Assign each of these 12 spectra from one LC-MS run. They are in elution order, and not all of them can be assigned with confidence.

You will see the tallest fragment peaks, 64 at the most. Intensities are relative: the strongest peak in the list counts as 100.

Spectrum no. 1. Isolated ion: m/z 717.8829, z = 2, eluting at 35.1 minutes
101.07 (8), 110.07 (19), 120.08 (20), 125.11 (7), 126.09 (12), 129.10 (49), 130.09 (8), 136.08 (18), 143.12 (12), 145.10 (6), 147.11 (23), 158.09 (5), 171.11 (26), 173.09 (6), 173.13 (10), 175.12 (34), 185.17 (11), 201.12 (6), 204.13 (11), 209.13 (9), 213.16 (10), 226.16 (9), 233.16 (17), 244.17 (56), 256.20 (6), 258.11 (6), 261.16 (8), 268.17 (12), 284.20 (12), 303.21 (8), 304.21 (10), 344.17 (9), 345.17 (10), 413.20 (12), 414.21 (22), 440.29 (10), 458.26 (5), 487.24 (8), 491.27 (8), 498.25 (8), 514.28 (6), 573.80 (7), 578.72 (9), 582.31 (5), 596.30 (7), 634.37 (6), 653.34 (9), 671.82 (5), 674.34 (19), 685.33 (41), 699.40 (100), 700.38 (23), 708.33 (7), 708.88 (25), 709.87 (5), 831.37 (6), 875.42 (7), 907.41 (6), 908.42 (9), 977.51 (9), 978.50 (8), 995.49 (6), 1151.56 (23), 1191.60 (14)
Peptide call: [+42.0106]-KISSDLDGHPVPK (moderate)
Fragment matches:
244.17  y2
129.10  y1-18
171.11  b1
708.88  prec-18^2
1151.56  y11
147.11  y1
110.07  Imm-H
1191.60  b11
143.12  a1
284.20  b2
440.29  y4
977.51  y9
226.16  y2-18
498.25  b9^2
130.09  y1-17
596.30  b11^2
995.49  b9
256.20  a2
634.37  y6
458.26  b4

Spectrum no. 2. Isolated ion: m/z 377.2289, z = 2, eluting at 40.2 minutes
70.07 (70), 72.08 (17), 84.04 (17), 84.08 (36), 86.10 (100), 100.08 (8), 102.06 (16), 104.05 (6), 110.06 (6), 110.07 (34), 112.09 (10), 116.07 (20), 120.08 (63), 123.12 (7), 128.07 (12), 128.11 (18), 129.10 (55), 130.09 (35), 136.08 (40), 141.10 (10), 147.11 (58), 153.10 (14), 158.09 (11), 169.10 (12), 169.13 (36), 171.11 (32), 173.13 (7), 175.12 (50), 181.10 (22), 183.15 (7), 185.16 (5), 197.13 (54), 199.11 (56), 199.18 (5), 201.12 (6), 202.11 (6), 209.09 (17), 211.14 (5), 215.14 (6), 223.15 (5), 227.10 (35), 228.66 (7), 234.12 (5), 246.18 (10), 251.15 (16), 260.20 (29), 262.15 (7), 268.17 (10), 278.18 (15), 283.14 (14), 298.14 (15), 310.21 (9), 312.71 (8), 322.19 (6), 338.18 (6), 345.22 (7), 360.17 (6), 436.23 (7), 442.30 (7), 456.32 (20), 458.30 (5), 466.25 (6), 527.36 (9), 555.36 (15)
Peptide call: [+26.0157]-EAAPVIK (moderate)
Fragment matches:
86.10  Imm-L/I
70.07  Imm-P
147.11  y1
199.11  a2
129.10  y1-18
84.08  Imm-K-17
227.10  b2
130.09  y1-17
260.20  y2
456.32  y4
84.04  Imm-E-18
209.09  b2-18
72.08  Imm-V
102.06  Imm-E
298.14  b3
128.07  a1
268.17  int(APV)
310.21  int(PVI)
527.36  y5
228.66  y4^2

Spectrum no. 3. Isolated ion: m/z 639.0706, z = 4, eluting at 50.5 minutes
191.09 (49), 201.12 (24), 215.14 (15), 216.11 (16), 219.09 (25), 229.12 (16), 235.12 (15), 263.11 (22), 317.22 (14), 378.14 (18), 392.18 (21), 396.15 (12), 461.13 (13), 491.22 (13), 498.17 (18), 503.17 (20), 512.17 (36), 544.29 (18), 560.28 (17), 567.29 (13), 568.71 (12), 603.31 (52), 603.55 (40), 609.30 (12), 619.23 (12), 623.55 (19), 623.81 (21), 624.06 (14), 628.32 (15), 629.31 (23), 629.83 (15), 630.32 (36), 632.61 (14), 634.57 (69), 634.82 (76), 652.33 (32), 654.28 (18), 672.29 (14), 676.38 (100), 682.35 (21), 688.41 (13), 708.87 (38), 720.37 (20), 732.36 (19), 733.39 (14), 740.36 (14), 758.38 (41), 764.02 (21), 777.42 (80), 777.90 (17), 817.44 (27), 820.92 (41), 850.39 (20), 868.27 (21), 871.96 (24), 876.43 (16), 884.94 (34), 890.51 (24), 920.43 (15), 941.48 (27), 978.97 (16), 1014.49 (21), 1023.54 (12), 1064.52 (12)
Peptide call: [+42.0106]-THDLYIQSHISENREEIEAVK (high)
Chemical formula: C110H173N31O39
Precursor mass error: +1.0 ppm
Bonds covered: 11 of 20
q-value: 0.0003
Fragment matches:
634.82  prec-17^4
634.57  prec-18^4
603.31  y20^4
820.92  y14^2
758.38  y19^3
603.55  y20^4 iso1
708.87  y12^2
884.94  y15^2
652.33  y11^2
941.48  y16^2
263.11  b2-18
682.35  y17^3
1014.49  y17-17^2
392.18  int(DLY)
378.14  b3-18
544.29  y9^2
876.43  y15-17^2
672.29  b5
317.22  y3
491.22  b4-18
396.15  b3

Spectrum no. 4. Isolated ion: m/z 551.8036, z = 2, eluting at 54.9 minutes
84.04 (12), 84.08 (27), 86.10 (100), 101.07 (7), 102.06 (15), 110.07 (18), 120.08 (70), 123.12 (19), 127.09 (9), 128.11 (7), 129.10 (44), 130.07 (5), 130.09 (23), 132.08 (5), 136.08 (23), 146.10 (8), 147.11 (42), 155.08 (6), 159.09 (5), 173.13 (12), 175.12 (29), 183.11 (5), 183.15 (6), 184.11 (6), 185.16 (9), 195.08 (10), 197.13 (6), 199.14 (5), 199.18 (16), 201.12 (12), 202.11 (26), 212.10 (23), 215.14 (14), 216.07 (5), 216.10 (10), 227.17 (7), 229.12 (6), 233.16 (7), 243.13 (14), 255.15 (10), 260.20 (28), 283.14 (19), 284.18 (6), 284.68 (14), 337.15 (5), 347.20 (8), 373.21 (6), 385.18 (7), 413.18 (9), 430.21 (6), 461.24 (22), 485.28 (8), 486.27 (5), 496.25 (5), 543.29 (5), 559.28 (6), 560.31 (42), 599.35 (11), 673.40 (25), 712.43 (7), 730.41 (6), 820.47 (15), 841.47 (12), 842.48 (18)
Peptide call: [+26.0157]-QGAFLVNTAR (high)
Precursor mass error: -0.4 ppm
Bonds covered: 8 of 9
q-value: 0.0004
Fragment matches:
86.10  Imm-L/I
120.08  Imm-F
560.31  y5
175.12  y1
673.40  y6
212.10  b2
461.24  y4
283.14  b3
820.47  y7
84.04  Imm-Q-17
216.10  int(NT)
195.08  b2-17
255.15  a3
413.18  b4-17
127.09  a1
347.20  y3
101.07  Imm-Q
155.08  b1
184.11  a2
430.21  b4
543.29  b5

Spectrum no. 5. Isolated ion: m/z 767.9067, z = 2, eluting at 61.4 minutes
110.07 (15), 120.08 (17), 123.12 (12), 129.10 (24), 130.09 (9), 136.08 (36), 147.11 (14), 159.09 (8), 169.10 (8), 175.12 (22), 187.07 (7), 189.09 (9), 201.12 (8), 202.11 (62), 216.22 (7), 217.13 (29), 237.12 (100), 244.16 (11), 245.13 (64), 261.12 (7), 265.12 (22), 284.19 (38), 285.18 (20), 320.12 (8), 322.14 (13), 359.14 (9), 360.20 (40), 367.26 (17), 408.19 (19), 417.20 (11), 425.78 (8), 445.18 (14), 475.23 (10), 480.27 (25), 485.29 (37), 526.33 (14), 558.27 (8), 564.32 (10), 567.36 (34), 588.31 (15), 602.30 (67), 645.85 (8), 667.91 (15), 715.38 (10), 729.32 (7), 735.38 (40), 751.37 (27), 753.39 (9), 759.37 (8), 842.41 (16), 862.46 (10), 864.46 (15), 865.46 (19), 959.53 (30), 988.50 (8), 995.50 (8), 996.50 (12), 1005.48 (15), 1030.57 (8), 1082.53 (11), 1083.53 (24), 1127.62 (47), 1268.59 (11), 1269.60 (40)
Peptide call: [+26.0157]-FAYPAPYTTRPPK (very low)
Fragment matches:
245.13  b2
1127.62  y10
136.08  Imm-Y
959.53  y8
217.13  a2
480.27  y8^2
129.10  y1-18
408.19  b3
120.08  Imm-F
147.11  y1
244.16  y2
564.32  y10^2
130.09  y1-17
1030.57  y9
645.85  y11^2
558.27  b5-18

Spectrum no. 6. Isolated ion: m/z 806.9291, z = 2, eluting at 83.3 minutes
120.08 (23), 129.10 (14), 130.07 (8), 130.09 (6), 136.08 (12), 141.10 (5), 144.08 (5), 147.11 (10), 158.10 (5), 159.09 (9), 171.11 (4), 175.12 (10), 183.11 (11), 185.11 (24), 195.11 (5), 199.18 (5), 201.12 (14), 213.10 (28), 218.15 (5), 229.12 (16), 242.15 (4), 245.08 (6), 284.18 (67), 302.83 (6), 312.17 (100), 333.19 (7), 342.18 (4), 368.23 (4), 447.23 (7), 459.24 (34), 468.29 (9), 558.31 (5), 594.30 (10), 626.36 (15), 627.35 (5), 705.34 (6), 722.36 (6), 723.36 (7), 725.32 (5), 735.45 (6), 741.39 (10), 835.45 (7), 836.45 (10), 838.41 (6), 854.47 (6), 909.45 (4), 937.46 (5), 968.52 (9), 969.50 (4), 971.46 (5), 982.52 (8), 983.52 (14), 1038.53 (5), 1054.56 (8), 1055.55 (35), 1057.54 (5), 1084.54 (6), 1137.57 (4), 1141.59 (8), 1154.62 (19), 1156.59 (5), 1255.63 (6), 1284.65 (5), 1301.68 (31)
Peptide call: [+26.0157]-VWFVSNIDGTHIAK (high)
Precursor mass error: +1.7 ppm
Bonds covered: 10 of 13
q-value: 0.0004
Fragment matches:
312.17  b2
284.18  a2
1055.55  y10
459.24  b3
1301.68  y12
120.08  Imm-F
1154.62  y11
229.12  int(ID)
626.36  y6
129.10  y1-18
201.12  y2-17
836.45  y8-18
147.11  y1
741.39  y7
159.09  Imm-W
468.29  y4
968.52  y9
854.47  y8
130.09  y1-17
558.31  b4
1284.65  y12-17
218.15  y2
1038.53  y10-17

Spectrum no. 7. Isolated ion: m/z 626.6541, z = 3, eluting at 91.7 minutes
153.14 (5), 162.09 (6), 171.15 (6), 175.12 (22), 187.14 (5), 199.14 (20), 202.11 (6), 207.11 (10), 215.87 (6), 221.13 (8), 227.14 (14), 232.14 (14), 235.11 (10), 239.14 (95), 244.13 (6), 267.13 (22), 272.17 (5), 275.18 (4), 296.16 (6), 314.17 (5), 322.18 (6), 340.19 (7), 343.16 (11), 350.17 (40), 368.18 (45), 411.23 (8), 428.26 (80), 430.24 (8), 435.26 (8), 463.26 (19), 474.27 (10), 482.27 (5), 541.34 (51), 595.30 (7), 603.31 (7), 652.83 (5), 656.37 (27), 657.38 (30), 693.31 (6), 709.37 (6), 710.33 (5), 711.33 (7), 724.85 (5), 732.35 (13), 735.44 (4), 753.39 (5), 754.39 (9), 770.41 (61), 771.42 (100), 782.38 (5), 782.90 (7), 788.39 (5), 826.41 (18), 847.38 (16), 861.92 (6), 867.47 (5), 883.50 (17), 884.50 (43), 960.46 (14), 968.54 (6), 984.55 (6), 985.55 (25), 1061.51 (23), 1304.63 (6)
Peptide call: [+42.0106]-IASFLDKTLDEEALDR (moderate)
Fragment matches:
1061.51  y9
175.12  y1
199.14  a2
826.41  y14^2
847.38  y7
227.14  b2
960.46  y8
732.35  y6
474.27  y4
595.30  y10^2
603.31  y5
782.90  y13^2
861.92  y15^2
1304.63  y11
709.37  y12^2
296.16  b3-18
652.83  y11^2
314.17  b3

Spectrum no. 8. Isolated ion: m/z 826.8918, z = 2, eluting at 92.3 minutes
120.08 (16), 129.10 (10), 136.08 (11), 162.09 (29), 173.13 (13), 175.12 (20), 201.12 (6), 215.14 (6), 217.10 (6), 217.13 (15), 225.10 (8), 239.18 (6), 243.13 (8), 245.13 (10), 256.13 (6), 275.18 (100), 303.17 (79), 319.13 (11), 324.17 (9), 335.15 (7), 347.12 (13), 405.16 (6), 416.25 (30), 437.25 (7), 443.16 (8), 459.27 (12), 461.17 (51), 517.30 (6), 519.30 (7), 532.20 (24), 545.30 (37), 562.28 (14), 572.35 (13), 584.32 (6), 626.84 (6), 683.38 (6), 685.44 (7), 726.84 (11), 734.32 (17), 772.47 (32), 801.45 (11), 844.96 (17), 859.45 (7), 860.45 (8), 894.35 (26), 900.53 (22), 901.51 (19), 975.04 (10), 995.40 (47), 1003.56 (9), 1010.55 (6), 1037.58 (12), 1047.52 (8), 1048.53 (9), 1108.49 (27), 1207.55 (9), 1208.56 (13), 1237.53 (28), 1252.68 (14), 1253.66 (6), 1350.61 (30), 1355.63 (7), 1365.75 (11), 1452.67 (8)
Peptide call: [+26.0157]-LYLELTC[+57.0215]GDQVC[+57.0215]R (high)
Precursor mass error: -0.5 ppm
Bonds covered: 9 of 12
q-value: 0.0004
Fragment matches:
275.18  a2
303.17  b2
995.40  y8
545.30  b4
1350.61  y11
416.25  b3
1237.53  y10
1108.49  y9
894.35  y7
175.12  y1
734.32  y6
562.28  y4
136.08  Imm-Y
243.13  int(LE)
335.15  y2
215.14  int(LT)
517.30  a4

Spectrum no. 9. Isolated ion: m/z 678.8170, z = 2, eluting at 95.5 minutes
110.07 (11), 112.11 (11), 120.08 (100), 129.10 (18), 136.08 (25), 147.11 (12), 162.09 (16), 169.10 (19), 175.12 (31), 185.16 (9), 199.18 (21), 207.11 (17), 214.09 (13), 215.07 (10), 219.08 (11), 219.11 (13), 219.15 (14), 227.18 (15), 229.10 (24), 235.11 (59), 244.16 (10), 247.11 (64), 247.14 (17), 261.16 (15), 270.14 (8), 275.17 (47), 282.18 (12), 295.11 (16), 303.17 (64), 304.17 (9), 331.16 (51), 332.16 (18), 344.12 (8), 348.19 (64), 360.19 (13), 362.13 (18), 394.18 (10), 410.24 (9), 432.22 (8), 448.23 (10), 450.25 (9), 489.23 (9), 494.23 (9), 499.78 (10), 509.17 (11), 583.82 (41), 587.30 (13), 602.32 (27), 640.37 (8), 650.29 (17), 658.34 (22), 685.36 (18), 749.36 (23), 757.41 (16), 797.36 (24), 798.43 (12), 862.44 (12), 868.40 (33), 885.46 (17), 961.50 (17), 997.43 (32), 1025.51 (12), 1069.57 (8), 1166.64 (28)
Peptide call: [+42.0106]-FGIEAFSDC[+57.0215]LR (high)
Chemical formula: C60H89N15O19S
Precursor mass error: +1.1 ppm
Bonds covered: 7 of 10
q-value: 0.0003
Fragment matches:
120.08  Imm-F
247.11  b2
868.40  y7
997.43  y8
175.12  y1
797.36  y6
229.10  b2-18
650.29  y5
162.09  a1
360.19  b3
219.11  a2
448.23  y3
489.23  b4

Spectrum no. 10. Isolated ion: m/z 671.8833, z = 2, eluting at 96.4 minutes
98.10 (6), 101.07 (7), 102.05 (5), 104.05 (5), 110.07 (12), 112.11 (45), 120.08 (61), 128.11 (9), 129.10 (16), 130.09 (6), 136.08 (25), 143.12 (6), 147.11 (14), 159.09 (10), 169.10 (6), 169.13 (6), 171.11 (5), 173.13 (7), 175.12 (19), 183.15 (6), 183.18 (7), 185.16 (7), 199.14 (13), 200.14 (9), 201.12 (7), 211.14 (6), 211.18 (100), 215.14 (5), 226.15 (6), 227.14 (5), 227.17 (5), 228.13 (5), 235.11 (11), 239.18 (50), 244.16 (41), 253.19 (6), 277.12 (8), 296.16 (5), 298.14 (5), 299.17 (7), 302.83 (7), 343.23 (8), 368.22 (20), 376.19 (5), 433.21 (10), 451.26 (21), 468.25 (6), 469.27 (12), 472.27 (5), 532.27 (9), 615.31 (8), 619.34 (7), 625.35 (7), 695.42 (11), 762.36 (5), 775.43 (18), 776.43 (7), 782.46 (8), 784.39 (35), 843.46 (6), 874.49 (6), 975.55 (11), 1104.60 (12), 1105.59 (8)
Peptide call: [+26.0157]-VLETVGVFEVPK (high)
Precursor mass error: -1.8 ppm
Bonds covered: 10 of 11
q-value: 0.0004
Fragment matches:
211.18  a2
120.08  Imm-F
239.18  b2
244.16  y2
451.26  b4-18
368.22  b3
775.43  y7
129.10  y1-18
147.11  y1
469.27  b4
1104.60  y10
975.55  y9
433.21  int(GVFE)
277.12  int(FE)
343.23  y3
201.12  int(TV)
173.13  int(TV-28)
619.34  y5
625.35  b6
874.49  y8
98.10  a1
130.09  y1-17
226.15  y2-18
227.14  y2-17
376.19  int(VFE)
472.27  y4
102.05  Imm-E

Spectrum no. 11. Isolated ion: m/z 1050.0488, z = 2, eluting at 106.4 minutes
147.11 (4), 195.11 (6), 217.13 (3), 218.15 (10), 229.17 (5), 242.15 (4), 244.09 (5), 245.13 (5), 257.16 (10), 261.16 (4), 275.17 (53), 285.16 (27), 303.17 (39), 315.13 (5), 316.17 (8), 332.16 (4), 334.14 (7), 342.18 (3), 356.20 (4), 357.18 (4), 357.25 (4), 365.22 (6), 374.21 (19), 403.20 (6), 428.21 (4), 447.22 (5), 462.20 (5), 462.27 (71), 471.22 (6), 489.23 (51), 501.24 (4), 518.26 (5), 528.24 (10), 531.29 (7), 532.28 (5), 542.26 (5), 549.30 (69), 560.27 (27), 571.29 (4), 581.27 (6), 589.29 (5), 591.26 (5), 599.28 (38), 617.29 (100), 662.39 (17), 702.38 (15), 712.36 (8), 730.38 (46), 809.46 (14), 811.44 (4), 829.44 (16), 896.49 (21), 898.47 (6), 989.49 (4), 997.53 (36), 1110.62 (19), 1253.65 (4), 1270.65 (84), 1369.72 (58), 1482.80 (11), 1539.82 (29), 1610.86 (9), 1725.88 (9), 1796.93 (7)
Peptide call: [+42.0106]-LFADAGLVC[+57.0215]ITSFISPFAK (low)
Fragment matches:
617.29  b6
1270.65  y11
462.27  y4
549.30  y5
1369.72  y12
275.17  a2
489.23  b4
730.38  b7
303.17  b2
599.28  b6-18
997.53  y9
1539.82  y14
285.16  b2-18
560.27  b5
896.49  y8
374.21  b3
1110.62  y10
662.39  y6
829.44  b8
702.38  a7
809.46  y7
1482.80  y13
218.15  y2
1610.86  y15
1725.88  y16
316.17  int(PFA)
712.36  b7-18
531.29  y5-18
1796.93  y17
334.14  int(FAD)
365.22  y3
471.22  b4-18
403.20  int(SPFA)
245.13  int(PF)
532.28  y5-17
542.26  b5-18
315.13  int(ADAG)
462.20  int(C[+57.0215]ITS)
244.09  int(DAG)
357.18  int(DAGL)
332.16  int(SPF)
356.20  b3-18
147.11  y1
242.15  int(AGL)
261.16  int(FI)
811.44  b8-18
217.13  int(PF-28)

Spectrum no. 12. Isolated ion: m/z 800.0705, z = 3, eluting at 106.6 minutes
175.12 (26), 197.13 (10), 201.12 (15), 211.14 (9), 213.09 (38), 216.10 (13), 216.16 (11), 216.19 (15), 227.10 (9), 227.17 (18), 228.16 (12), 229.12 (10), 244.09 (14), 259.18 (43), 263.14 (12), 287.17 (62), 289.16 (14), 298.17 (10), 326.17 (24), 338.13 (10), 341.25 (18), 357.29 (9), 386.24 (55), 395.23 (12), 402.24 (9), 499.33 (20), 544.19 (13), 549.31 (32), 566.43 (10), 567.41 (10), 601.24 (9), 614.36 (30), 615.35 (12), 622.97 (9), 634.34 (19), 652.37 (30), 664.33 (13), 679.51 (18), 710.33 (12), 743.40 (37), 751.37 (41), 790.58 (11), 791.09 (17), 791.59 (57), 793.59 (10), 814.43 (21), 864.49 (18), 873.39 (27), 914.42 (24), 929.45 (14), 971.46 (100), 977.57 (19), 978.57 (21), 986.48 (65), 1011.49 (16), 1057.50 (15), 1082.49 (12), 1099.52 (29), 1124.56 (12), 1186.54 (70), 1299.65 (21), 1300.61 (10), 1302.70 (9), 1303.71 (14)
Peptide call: [+26.0157]-FLVLDEADGLLSQGYSDFINR (high)
Precursor mass error: +1.8 ppm
Bonds covered: 19 of 20
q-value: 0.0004
Fragment matches:
971.46  y8
1186.54  y10
986.48  b9
287.17  b2
386.24  b3
259.18  a2
751.37  y6
743.40  b6
549.31  y4
614.36  b5
1099.52  y9
175.12  y1
914.42  y7
814.43  b7
1299.65  y11
499.33  b4
227.17  int(LL)
201.12  int(LS)
244.09  int(ADG)
289.16  y2
929.45  b8
216.10  int(SQ)
664.33  y5
1082.49  y9-17
229.12  int(LD)
402.24  y3

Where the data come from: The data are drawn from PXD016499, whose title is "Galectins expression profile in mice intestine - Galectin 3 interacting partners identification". The sample material stems from Mus musculus. The sample: strain: C57BL/6; material: jejunum enterocytes. Protease: trypsin. For these spectra the fragmentation method was HCD.